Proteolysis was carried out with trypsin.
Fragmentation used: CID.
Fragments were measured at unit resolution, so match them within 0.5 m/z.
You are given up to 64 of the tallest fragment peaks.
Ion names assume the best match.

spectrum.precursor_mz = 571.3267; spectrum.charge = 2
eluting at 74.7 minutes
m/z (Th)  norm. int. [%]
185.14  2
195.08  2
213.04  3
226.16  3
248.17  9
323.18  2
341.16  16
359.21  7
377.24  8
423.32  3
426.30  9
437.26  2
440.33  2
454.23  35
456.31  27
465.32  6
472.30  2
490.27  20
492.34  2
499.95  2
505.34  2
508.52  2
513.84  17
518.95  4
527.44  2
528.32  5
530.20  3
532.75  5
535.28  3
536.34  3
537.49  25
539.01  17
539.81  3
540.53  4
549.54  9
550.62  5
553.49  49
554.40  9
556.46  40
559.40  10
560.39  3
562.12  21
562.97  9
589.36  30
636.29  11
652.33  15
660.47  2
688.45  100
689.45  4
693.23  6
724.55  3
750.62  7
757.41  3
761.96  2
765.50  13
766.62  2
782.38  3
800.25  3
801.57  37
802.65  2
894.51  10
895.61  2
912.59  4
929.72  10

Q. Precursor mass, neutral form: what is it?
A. 1140.639 Da, i.e. (m/z − 1.00728) × 2.

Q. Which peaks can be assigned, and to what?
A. 248.17 [y2], 377.24 [y3], 490.27 [y4], 589.36 [y5], 688.45 [y6], 801.57 [y7], 929.72 [y8], 465.32 [y8^2+], 513.84 [y9^2+], 213.04 [b2], 341.16 [b3], 454.23 [b4], 553.49 [b5], 652.33 [b6], 765.50 [b7], 894.51 [b8], 359.21 [y3-H2O], 472.30 [y4-H2O], 912.59 [y8-NH3], 456.31 [y8-H2O^2+], 195.08 [b2-H2O], 323.18 [b3-H2O], 437.26 [b4-NH3], 535.28 [b5-H2O], 185.14 [a2], 426.30 [a4], 554.40 [b5 isotope], 689.45 [y6 isotope], 766.62 [b7 isotope], 802.65 [y7 isotope], 895.61 [b8 isotope]

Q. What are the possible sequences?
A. DPQIVVIETK - confident

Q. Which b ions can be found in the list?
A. b2, b3, b4, b5, b6, b7 and b8.